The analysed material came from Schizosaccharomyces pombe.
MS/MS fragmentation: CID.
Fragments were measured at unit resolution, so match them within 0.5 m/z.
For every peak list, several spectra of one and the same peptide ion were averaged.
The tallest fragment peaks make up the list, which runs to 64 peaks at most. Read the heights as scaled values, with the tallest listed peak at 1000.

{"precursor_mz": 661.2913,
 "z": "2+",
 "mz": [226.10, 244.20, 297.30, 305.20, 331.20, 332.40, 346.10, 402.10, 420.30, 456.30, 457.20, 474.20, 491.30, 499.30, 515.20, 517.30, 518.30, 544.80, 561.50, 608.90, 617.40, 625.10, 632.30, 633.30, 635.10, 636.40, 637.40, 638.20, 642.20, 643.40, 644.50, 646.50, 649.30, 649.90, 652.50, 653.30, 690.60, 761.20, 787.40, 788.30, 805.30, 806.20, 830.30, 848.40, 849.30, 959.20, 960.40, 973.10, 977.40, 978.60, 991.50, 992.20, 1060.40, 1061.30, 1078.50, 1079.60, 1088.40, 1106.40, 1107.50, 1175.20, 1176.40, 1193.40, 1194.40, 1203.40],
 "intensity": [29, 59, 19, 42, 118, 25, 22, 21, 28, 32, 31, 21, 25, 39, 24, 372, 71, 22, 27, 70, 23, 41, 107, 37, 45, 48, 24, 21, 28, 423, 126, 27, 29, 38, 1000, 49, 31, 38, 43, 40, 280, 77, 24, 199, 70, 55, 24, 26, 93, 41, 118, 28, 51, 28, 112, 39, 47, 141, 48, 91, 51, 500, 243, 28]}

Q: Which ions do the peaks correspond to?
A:
244.20	y(2) +PK
331.20	y(3) +S
517.30	y(5) +GE
632.30	y(6) +D
848.40	y(8) +SE
977.40	y(9) +E
1106.40	y(10) +E
1193.40	y(11) +S
474.20	b(4)
805.30	b(7) +SED
991.50	b(9) +GE
1078.50	b(10) +S
226.10	y(2)-H2O
499.30	y(5)-H2O
830.30	y(8)-H2O
1088.40	y(10)-H2O
456.30	b(4)-H2O
787.40	b(7)-H2O
1060.40	b(10)-H2O
652.50	precursor-H2O²⁺
518.30	y(5) M+1
633.30	y(6) M+1
806.20	b(7) M+1
849.30	y(8) M+1
978.60	y(9) M+1
1079.60	b(10) M+1
1107.50	y(10) M+1
1194.40	y(11) M+1

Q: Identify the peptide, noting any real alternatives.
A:
* KSEESEDGESPK (confidence 0.99)

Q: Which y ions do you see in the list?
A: y2, y3, y5, y6, y8, y9, y10 and y11.

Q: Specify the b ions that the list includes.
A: b4, b7, b9 and b10.